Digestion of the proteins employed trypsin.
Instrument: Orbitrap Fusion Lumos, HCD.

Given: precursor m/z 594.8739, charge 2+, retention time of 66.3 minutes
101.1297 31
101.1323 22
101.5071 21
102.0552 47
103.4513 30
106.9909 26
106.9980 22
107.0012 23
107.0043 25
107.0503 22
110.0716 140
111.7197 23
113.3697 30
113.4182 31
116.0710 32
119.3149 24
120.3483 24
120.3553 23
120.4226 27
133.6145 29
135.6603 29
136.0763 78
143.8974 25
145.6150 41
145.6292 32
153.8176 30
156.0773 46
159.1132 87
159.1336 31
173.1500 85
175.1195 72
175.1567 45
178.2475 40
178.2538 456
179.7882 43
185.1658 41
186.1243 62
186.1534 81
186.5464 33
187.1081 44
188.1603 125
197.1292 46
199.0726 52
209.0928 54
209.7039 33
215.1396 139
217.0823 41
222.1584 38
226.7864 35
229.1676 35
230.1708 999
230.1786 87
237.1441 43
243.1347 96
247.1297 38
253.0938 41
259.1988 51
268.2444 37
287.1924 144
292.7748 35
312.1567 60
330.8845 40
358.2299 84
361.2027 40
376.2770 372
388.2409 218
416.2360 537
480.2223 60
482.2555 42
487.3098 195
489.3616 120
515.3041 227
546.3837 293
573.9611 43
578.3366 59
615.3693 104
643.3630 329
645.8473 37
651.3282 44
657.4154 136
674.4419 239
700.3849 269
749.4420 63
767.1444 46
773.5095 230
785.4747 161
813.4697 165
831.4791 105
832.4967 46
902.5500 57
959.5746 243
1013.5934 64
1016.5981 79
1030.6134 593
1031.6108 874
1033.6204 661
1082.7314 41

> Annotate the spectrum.
E immonium: 102.06
tag ion: 230.17
a1: 259.20
b1: 287.19
y1: 376.28
a2: 388.24
b2: 416.24
a3: 487.31
y2: 489.36
b3: 515.30
y3: 546.38
a4: 615.37
b4: 643.36
y4-NH3: 657.42
y4: 674.44
b5: 700.38
y5: 773.51
a6: 785.47
b6: 813.47
y6: 902.55

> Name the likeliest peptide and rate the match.
1. (+229.16)-GEVQGLK(+229.16) (0.99)

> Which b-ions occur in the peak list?
b1, b2, b3, b4, b5 and b6.